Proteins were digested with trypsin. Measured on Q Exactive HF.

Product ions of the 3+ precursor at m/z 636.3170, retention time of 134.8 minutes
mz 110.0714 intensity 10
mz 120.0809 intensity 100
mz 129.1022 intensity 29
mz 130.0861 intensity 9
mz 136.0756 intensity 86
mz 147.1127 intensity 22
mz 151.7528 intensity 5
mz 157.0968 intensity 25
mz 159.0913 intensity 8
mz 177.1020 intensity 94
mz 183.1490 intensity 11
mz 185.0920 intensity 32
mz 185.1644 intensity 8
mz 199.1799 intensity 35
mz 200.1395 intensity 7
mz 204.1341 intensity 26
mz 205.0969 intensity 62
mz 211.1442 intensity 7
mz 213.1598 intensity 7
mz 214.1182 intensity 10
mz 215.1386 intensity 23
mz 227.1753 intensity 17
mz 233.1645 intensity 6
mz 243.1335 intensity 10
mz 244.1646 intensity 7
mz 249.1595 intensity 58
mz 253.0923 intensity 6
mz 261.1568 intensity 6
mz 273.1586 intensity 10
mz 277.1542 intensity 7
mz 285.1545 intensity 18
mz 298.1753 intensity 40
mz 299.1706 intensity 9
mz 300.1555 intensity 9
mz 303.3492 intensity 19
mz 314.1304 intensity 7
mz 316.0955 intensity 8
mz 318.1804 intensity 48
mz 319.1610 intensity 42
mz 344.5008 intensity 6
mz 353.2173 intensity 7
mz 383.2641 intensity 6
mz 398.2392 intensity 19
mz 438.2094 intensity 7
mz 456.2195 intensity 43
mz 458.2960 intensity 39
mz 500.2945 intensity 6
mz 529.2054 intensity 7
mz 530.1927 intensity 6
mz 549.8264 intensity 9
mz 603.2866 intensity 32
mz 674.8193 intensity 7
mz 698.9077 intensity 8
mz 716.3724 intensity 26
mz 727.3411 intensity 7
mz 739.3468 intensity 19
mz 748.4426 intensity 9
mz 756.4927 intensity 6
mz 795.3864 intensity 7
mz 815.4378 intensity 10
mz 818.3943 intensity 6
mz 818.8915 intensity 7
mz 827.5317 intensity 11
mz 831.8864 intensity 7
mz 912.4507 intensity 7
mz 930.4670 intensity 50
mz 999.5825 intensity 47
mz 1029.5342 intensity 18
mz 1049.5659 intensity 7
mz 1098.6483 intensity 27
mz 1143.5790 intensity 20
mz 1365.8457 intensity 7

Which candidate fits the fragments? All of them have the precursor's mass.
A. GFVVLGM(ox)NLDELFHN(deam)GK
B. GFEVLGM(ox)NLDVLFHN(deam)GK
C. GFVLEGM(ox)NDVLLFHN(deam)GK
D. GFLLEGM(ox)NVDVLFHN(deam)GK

D fits best.

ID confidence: very high
Peak assignments:
y1: 147.11
y2: 204.13
y3: 319.16
y4: 456.22
y5: 603.29
y6: 716.37
y7: 815.44
y8: 930.47
y9: 1029.53
y10: 1143.58
y14++: 795.39
b2: 205.10
b3: 318.18
y1-H2O: 129.10
y1-NH3: 130.09
y4-H2O: 438.21
y8-H2O: 912.45
a2: 177.10
int VL-CO: 185.16
int LL-CO: 199.18
int VL: 213.16
int NV: 214.12
int LE-CO: 215.14
int LL: 227.18
int LE: 243.13
int HN(deam): 253.09
int LEG: 300.16
imm. H: 110.07
imm. F: 120.08